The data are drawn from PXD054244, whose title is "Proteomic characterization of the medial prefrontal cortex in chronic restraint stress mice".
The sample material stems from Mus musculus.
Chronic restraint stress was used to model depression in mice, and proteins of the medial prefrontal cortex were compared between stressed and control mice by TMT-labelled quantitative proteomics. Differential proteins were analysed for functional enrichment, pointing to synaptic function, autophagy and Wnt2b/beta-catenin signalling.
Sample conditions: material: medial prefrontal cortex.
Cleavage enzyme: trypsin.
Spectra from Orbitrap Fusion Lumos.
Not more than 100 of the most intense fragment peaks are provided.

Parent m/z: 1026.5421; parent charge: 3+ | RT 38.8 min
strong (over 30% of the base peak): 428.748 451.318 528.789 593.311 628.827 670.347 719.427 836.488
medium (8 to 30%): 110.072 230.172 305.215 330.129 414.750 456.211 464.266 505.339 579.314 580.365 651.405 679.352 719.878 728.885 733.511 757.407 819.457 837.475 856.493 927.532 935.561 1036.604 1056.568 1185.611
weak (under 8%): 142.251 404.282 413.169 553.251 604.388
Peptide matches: {"[TMTpro]-VTVDHAEEATVGQAEEATVGQAEK[TMTpro]": "confident"}
Elemental formula: C118[13C]14H215N31[15N]4O48 | Monoisotopic mass: 3076.5810 Da | Precursor mass error: +7.6 ppm | Explained intensity: 88% | Backbone bonds with an ion: 17 of 23 | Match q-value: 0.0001 | Protein's organism: Mus musculus | Order not fixed by the main ion series: V3-D4, Q13-A17, G20-Q21
Identified fragments:
451.318: y1
580.365: y2
651.405: y3
836.488: y5
935.561: y6
1036.604: y7
404.282: b1
505.339: b2
719.427: b4
856.493: b5
428.748: b5++
927.532: b6
464.266: b6++
1056.568: b7
528.789: b7++
1185.611: b8
593.311: b8++
628.827: b9++
679.352: b10++
728.885: b11++
757.407: b12++
819.457: y5-NH3
670.347: b10-H2O++
719.878: b11-H2O++
330.129: int. AEE
110.072: H immonium
305.215: intact tag